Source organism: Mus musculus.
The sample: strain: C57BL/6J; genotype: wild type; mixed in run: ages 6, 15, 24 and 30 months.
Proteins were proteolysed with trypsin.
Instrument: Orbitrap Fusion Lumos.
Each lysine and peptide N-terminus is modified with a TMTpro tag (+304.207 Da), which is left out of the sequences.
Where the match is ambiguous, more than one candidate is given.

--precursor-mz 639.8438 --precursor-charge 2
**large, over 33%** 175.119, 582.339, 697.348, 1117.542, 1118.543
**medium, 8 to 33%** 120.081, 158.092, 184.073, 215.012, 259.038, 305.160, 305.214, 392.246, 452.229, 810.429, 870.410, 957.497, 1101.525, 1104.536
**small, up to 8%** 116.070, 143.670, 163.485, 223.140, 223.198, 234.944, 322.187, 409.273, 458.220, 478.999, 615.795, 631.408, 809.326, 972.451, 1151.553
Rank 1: SW[+3.9949]DIFFR
How sure: highly likely, 90%
Close rivals: none
PTMs: oxidation to kynurenine on W2; Elemental formula: C55[13C]7H88N12[15N]2O15; Intensity explained: 56%; Bond coverage: 5 of 6; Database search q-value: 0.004; Source protein: 2-oxoglutarate dehydrogenase complex component E1 (Ogdh, Q60597); Position in protein: 75-81; Protein's organism: Mus musculus; Order not fixed by the main ion series: W2-D3
Fragment ions:
m/z 582.339: y4
m/z 697.348: b3
m/z 175.119: y1
m/z 120.081: imm F
m/z 810.429: b4
m/z 305.160: y2-NH3
m/z 158.092: y1-NH3
m/z 957.497: b5
m/z 870.410: y6-NH3
m/z 452.229: y3-NH3
m/z 392.246: b1
m/z 305.214: whole tag
m/z 322.187: y2